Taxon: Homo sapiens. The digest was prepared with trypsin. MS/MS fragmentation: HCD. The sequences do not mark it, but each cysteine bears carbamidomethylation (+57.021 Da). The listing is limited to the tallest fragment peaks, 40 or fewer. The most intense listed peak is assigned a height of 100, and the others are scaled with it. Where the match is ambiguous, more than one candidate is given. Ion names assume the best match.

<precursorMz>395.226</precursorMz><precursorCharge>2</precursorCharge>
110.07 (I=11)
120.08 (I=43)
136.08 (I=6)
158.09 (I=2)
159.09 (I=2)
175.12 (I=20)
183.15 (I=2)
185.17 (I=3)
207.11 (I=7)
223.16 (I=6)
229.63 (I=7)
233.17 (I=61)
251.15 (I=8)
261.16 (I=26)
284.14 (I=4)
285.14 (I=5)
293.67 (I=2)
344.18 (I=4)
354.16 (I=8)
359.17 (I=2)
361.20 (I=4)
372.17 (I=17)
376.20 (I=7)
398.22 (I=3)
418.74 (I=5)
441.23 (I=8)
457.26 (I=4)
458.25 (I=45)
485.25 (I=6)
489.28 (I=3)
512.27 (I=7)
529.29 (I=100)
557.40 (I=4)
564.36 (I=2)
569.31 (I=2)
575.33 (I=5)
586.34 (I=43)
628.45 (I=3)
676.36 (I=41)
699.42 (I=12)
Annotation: 175.12 -> y1; 361.20 -> y2; 458.25 -> y3; 529.29 -> y4; 676.36 -> y5; 261.16 -> b2; 158.09 -> y1-NH3; 344.18 -> y2-NH3; 441.23 -> y3-NH3; 512.27 -> y4-NH3; 233.17 -> a2; 284.14 -> PW internal; 120.08 -> imm(F); 159.09 -> imm(W)
Rank 1: LFAPWR (99%)
Modifications: none | Molecular formula: C40H56N10O7 | Share of listed intensity explained: 66% | Protein match: IQ calmodulin-binding motif-containing protein 1 (IQCB1, Q15051) | Position in protein: 440-445 | Species: Homo sapiens | Residues whose order the peaks leave open: none